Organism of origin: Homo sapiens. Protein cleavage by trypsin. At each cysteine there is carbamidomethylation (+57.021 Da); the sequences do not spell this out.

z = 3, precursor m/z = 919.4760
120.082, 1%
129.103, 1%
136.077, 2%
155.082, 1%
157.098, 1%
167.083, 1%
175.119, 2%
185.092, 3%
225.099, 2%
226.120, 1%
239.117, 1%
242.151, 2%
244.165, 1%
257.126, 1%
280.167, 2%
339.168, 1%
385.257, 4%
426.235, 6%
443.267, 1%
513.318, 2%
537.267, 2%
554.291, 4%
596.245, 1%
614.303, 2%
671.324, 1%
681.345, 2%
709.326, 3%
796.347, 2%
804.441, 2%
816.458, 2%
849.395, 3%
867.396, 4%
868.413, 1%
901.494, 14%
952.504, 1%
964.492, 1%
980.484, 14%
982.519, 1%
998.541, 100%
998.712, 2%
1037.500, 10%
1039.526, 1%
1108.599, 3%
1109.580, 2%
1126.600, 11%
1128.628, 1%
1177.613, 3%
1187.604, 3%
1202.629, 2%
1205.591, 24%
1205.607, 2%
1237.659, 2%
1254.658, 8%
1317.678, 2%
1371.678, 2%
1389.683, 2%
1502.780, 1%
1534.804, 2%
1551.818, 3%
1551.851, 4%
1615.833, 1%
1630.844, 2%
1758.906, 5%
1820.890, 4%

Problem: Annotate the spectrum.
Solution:
ion	m/z
y(1)	175.12
y(3)	385.26
y(4)	513.32
y(6)	804.44
y(7)	901.49
y(8)	998.54
y(9)	1126.60
y(10)	1254.66
y(13)	1551.82
b(6)	596.25
b(7)	709.33
b(8)	796.35
b(9)	867.40
b(10)	980.48
b(11)	1037.50
b(13)	1205.59
b(15)	1389.68
b(16)	1502.78
b(17)	1630.84
b(18)	1758.91
y(9)-NH3	1109.58
y(13)-NH3	1534.80
b(9)-H2O	849.40
b(15)-H2O	1371.68
int. GP	155.08
int. PS-CO	157.10
int. PS-H2O	167.08
int. PS	185.09
int. QP	226.12
int. TH	239.12
int. LQ	242.15
int. QQ	257.13
int. PSLQ	426.24
int. PSLQQ	554.29
immonium Y	136.08

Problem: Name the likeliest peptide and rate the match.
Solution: GDQGTHLSALGPAPSLQQPPYQQPLR, 0.99